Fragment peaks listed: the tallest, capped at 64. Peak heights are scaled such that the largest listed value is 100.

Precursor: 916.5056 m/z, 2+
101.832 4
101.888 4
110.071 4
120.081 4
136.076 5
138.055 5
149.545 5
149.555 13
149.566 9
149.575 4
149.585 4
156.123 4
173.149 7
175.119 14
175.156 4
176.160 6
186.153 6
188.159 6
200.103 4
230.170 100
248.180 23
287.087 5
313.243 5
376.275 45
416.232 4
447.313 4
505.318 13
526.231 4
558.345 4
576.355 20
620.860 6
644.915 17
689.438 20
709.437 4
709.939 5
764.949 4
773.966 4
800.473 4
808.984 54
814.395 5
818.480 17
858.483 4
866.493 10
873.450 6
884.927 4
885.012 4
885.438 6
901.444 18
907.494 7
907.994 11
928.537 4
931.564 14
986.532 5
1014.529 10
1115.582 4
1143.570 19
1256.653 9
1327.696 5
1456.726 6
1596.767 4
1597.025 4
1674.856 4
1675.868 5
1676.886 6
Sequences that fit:
  (+229.16)-DAQEK(+100.02)LELAEK(+229.16)	0.90
Modified residues: a TMT 6/10/11-plex tag on the N-terminus, succinylation on K5 and a TMT 6/10/11-plex tag on K11; Chemical formula: C74[13C]8H136N16[15N]2O28; Bonds covered: 7 of 10; Residues the ladder does not order: D1-A2, Q3-K5
Peak identities:
101.832 4 unassigned
101.888 4 unassigned
110.071 4 unassigned
120.081 4 unassigned
136.076 5 unassigned
138.055 5 unassigned
149.545 5 unassigned
149.555 13 unassigned
149.566 9 unassigned
149.575 4 unassigned
149.585 4 unassigned
156.123 4 unassigned
173.149 7 unassigned
175.119 14 unassigned
175.156 4 unassigned
176.160 6 unassigned
186.153 6 unassigned
188.159 6 unassigned
200.103 4 unassigned
230.170 100 cleaved tag
248.180 23 unassigned
287.087 5 unassigned
313.243 5 unassigned
376.275 45 y1
416.232 4 b2
447.313 4 unassigned
505.318 13 y2
526.231 4 unassigned
558.345 4 y3-H2O
576.355 20 y3
620.860 6 unassigned
644.915 17 unassigned
689.438 20 y4
709.437 4 unassigned
709.939 5 unassigned
764.949 4 unassigned
773.966 4 unassigned
800.473 4 y5-H2O
808.984 54 unassigned
814.395 5 unassigned
818.480 17 y5
858.483 4 unassigned
866.493 10 unassigned
873.450 6 a5
884.927 4 unassigned
885.012 4 unassigned
885.438 6 unassigned
901.444 18 b5
907.494 7 precursor-H2O++
907.994 11 precursor-NH3++
928.537 4 unassigned
931.564 14 y6
986.532 5 a6
1014.529 10 b6
1115.582 4 a7
1143.570 19 b7
1256.653 9 b8
1327.696 5 b9
1456.726 6 b10
1596.767 4 unassigned
1597.025 4 unassigned
1674.856 4 unassigned
1675.868 5 unassigned
1676.886 6 unassigned

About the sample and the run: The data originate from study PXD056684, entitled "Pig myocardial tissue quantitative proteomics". The sample under study is from Sus scrofa domesticus. Conditions of this sample: strain: Large White; material: myocardial tissue. Protein cleavage by trypsin. Mass spectrometer: Orbitrap Fusion. Fragmentation method: HCD.